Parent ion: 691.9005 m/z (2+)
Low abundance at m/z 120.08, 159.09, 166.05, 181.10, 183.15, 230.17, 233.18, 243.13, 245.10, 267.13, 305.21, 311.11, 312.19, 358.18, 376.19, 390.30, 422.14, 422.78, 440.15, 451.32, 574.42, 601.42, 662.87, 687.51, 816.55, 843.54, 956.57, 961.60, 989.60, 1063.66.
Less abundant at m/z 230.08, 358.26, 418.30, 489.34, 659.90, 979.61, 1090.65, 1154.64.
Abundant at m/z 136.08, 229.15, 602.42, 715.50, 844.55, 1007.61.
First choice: (tmtpro)-LAIIEYM(ox)PL, probability 99%
Formula: C59[13C]7H108N10[15N]2O17S
Precursor mass error: +0.9 ppm
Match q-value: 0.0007
Measured neutral mass: 1381.786 Da
Termini: one end was not made by the enzyme
Order taken from the database: P8-L9
What each peak is: 229.15 = y2; 376.19 = y3; 418.30 = b1; 489.34 = b2; 602.42 = b3; 715.50 = b4; 844.55 = b5; 1007.61 = b6; 1154.64 = b7; 312.19 = y3-CH4SO; 358.18 = y3-H2O; 989.60 = b6-H2O; 1090.65 = b7-CH4SO; 390.30 = a1; 574.42 = a3; 687.51 = a4; 816.55 = a5; 979.61 = a6; 659.90 = prec-CH4SO++; 243.13 = int(IE); 245.10 = int(M(ox)P); 311.11 = int(YM(ox)); 422.14 = int(EYM(ox)-H2O); 440.15 = int(EYM(ox)); 136.08 = Y immonium; 305.21 = intact tag

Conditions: The material is from Mus musculus. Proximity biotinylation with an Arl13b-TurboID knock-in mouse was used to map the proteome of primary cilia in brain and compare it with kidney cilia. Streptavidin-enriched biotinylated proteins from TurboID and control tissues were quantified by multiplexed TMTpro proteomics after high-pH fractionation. Recorded for this sample: extract: streptavidin-enriched biotinylated proteins; fraction: fraction 8. Digested with trypsin. Fragmentation by HCD.